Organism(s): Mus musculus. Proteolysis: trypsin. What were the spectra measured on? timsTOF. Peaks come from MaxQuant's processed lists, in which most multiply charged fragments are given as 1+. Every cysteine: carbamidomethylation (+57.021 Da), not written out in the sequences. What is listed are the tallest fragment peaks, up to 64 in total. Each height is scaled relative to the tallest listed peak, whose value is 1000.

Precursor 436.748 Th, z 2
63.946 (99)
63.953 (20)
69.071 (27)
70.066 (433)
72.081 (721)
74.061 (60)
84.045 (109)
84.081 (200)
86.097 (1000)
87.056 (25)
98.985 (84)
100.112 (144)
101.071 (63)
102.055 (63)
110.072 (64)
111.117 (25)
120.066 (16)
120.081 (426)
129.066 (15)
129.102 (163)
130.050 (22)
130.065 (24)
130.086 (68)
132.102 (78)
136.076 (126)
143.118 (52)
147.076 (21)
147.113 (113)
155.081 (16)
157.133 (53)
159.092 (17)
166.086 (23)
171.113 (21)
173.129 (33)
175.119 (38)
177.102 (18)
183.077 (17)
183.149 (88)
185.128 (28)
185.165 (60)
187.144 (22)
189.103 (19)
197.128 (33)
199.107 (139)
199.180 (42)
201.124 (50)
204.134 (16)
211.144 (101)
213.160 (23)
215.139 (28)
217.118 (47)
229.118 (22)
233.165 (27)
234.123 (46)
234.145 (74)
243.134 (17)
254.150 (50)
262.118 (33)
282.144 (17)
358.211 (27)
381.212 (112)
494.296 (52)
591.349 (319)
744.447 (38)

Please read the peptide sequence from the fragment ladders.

The neutral mass calculated from the precursor m/z 436.748 and charge 2+ is 871.481 Da.

y series from the C-terminal end, starting value H2O + H+ (19.018):
y1 147.113: +128.095 = K
y2 234.145: +87.032 = S
y3 381.212: +147.067 = F
y4 494.296: +113.084 = L/I
y5 591.349: +97.053 = P
End of the y ladder to MH+: 281.14 = a gap, not read here

b series, read from the N-terminus, beginning at a proton (1.007):
b ion 183.077: +182.070 = a gap, not read here
b ion 282.144: +99.067 = V

Reading, N- to C-terminus: (182.070 Da)VPLFSK (unresolved stretches are given as masses). Read L as L or I.

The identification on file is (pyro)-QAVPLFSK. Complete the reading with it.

Gap 182.070 -> (pyro)-QA (182.069)
The whole peptide comes to 871.480 Da, against 871.481 measured.

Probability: 99%
Peak identities: 70.066: Imm-P, 72.081: Imm-V, 84.045: a1, 84.081: Imm-K-NH3, 86.097: Imm-L/I, 101.071: Imm-Q, 120.081: Imm-F, 129.102: y1-H2O, 130.086: y1-NH3, 143.118: internal AV-CO, 147.113: y1, 155.081: a2, 171.113: internal AV, 183.077: b2, 183.149: internal PL-CO, 197.128: internal VP, 211.144: internal PL, 217.118: y2-NH3, 234.145: y2, 254.150: a3, 282.144: b3, 358.211: internal PLF, 381.212: y3, 494.296: y4, 591.349: y5